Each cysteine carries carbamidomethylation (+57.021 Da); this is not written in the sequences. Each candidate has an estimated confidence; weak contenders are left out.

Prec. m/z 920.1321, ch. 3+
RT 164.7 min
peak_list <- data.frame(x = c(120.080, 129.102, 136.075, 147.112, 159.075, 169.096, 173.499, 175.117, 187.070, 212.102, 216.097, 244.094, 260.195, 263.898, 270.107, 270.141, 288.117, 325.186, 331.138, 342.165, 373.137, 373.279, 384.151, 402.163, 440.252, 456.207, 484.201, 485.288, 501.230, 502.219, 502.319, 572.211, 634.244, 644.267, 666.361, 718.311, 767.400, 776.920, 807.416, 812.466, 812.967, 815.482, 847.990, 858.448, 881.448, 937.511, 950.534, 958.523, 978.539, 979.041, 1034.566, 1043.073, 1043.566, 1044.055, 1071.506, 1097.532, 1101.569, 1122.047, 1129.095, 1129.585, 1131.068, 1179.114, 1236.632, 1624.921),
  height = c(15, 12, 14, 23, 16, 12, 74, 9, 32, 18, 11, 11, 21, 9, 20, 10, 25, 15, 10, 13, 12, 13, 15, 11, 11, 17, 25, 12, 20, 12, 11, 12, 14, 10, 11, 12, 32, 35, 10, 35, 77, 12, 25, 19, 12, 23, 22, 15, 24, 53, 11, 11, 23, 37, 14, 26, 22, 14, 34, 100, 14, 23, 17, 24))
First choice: DATNVGDEGGFAPN[Deamidated]ILENKEALELLK (55%) / DATNVGDEGGFAPNILEN[Deamidated]KEALELLK (35%)
Protein match: Alpha-enolase (Eno1, P17182) | Taxon: Mus musculus | Neutral mass: 2757.374 Da
Explained peaks (best match): y1 147.112 | y2 260.195 | y3 373.279 | y4 502.319 | y7 815.482 | y14 1624.921 | y14^2+ 812.967 | y17^2+ 950.534 | y18^2+ 979.041 | y19^2+ 1043.566 | y21^2+ 1129.585 | y22^2+ 1179.114 | b2 187.070 | b3 288.117 | b4 402.163 | b5 501.230 | y1-H2O 129.102 | y4-NH3 485.288 | y19-H2O^2+ 1034.566 | b3-H2O 270.107 | b4-H2O 384.151 | b5-NH3 484.201 | a2 159.075 | int AP 169.096 | int TN 216.097 | int EN 244.094 | F immonium 120.080

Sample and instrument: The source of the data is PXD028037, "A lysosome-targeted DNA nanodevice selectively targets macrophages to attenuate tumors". The sample was obtained from Mus musculus. Cleavage enzyme: trypsin. Acquisition: HCD on Orbitrap Fusion Lumos.